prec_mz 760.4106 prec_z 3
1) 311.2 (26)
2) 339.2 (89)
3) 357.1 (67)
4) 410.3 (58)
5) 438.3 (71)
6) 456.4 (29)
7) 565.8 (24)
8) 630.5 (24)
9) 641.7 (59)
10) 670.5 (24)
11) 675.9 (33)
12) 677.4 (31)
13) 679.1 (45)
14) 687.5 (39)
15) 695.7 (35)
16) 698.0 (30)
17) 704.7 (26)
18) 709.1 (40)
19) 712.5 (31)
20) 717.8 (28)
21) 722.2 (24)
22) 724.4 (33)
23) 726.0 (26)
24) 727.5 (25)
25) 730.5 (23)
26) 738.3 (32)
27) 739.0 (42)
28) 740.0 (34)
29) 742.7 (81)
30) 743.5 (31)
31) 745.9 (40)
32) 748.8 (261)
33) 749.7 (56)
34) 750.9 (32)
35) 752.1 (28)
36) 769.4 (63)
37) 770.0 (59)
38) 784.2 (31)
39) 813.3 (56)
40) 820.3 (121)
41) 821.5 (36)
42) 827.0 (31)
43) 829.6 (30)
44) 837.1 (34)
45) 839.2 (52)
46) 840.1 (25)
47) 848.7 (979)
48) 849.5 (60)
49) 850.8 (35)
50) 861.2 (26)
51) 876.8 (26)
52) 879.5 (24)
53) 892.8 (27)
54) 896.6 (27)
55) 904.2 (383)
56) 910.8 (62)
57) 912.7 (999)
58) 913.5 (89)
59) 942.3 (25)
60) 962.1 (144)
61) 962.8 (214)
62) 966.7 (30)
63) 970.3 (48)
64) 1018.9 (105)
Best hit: ENLVQGTPTSLFYKNGKQVR, highly likely, 90%
Elemental formula: C101H163N29O31
Precursor error: +1.3 ppm
Backbone bonds with an ion: 7 of 19
From protein: Putative thioredoxin (MHJ_0380, Q4A9V3)
Position in protein: 69-88
Taxon: Mesomycoplasma hyopneumoniae
Residues whose order the peaks leave open: E1-N2, P8-Y13, K14-R20
Annotation: y16(2+) at 912.7; y15(2+) at 848.7; y17(2+) at 962.1; y14(2+) at 820.3; y18(2+) at 1018.9; b3-18 at 339.2; b7 at 742.7; y7 at 829.6; b4 at 456.4

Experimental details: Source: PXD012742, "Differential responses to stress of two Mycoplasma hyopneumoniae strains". The study's record names Mesomycoplasma hyopneumoniae J and Mesomycoplasma hyopneumoniae 7448. Sample details: strain: 7448; treatment: control (no stress). Digestion protease: trypsin. Peptides were fragmented with CID and the spectra were recorded on LTQ Orbitrap Elite. Fragments were measured at unit resolution, so match them within 0.5 m/z.